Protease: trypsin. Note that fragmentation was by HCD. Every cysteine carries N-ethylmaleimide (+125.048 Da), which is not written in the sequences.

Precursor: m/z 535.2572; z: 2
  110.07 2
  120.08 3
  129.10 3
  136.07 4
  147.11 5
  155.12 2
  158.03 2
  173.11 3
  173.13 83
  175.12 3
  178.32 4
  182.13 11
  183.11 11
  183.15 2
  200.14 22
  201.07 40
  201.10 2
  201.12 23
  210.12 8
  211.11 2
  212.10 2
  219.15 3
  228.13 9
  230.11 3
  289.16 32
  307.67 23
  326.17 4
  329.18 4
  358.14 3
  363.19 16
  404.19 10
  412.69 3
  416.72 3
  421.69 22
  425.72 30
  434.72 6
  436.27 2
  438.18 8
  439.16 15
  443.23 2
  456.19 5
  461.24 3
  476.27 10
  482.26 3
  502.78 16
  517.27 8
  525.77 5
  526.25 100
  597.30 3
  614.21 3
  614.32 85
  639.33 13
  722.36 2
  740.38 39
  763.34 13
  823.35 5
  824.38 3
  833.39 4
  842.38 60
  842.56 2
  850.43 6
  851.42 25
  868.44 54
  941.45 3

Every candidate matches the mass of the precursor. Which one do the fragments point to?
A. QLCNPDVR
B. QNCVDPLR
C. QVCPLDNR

The answer is C, QVCPLDNR.

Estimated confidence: 0.99
Assigned peaks:
175.12	y1
200.14	a2
210.12	b2-H2O
211.11	b2-NH3
228.13	b2
289.16	y2
307.67	y5²⁺
326.17	int(PLD)
404.19	y3
421.69	y6²⁺
438.18	b3-H2O
439.16	b3-NH3
456.19	b3
517.27	y4
526.25	p-H2O²⁺
597.30	y5-NH3
614.32	y5
763.34	b6-H2O
824.38	y6-H2O
842.38	y6
941.45	y7
Probable co-eluting peptide: SLQTYLSEK (2+), giving y1 147.11, b2 201.12, b3 329.18, y3 363.19, y4 476.27, y5 639.33, y6 740.38, y7 868.44